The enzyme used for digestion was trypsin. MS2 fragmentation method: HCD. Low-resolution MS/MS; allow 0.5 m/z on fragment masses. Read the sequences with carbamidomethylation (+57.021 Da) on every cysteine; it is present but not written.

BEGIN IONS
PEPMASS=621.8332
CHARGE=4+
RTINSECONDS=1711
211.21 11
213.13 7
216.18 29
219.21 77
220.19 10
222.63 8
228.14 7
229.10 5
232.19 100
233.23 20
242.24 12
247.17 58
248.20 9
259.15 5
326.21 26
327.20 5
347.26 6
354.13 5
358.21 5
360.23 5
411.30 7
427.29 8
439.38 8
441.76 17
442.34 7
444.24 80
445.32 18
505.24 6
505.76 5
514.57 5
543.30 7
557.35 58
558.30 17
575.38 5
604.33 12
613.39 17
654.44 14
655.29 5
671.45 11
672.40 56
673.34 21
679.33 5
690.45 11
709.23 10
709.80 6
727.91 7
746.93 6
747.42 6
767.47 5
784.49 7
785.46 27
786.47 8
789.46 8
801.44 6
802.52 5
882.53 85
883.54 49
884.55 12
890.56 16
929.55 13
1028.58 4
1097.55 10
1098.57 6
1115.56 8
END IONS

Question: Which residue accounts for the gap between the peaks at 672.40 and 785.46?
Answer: Taking the difference yields 113.06, in agreement with leucine or isoleucine (L/I), residue mass 113.08.

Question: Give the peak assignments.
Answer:
232.19	y2 +GR
347.26	y3 +D
444.24	y4 +P
222.63	y4 2+
557.35	y5 +I
672.40	y6 +D
785.46	y7 +L
882.53	y8 +P
441.76	y8 2+
1097.55	y10 +SK
727.91	y13 2+ +EEV
709.23	y19 3+
247.17	b2 +VF
360.23	b3 +I
427.29	y4-NH3
767.47	y7-H2O
219.21	a2
654.44	y12-H2O 2+ or y6-H2O
445.32	y4 13C
558.30	y5 13C
673.34	y6 13C
786.47	y7 13C
883.54	y8 13C
1098.57	y10 13C

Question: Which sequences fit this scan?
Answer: VFIKENNGKEEVSKPLDIPDGR
Chance of being right: 99%

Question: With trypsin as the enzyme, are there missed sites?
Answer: Missed after K4 and K9; count 2.